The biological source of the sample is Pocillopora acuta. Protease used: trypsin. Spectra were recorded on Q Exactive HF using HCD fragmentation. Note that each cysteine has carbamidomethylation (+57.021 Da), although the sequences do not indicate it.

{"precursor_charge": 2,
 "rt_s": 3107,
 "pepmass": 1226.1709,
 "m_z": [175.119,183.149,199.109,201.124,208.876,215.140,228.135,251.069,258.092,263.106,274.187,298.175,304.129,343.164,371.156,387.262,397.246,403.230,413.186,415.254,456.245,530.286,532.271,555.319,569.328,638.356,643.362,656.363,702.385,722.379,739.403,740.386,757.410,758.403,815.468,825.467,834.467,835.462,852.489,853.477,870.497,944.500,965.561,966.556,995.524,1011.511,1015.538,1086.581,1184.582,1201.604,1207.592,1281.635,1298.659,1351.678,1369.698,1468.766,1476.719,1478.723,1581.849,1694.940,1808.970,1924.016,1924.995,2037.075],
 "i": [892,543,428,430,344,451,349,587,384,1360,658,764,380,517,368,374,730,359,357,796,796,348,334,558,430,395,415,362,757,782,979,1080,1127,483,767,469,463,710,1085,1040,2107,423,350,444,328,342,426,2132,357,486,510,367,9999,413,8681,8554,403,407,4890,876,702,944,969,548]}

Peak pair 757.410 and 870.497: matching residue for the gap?
Measured gap 113.087 versus residue mass 113.084: a match to leucine or isoleucine (L/I).

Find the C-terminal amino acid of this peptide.
R = arginine.

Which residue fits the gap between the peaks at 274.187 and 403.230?
The difference is 129.043, which corresponds to glutamate (E), residue mass 129.043.

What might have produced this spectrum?
- ITTVLDNLIVAPDAAELGLEEVR [99%]

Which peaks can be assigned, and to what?
mz,ion
175.119,y1
201.124,TV internal
215.140,b2
228.135,NL internal
274.187,y2
298.175,b3-H2O
343.164,LDN internal
387.262,a4
397.246,b4-H2O
403.230,y3
415.254,b4
456.245,LDNL internal
532.271,y4
643.362,b6
702.385,y6
739.403,b7-H2O
740.386,b7-NH3
757.410,b7
815.468,y7
852.489,b8-H2O
853.477,b8-NH3
870.497,b8
944.500,y8
965.561,b9-H2O
966.556,b9-NH3
1015.538,y9
1086.581,y10
1184.582,y11-NH3
1201.604,y11
1281.635,y12-NH3
1298.659,y12
1351.678,y13-H2O
1369.698,y13
1468.766,y14
1581.849,y15
1694.940,y16
1808.970,y17
1924.016,y18
2037.075,y19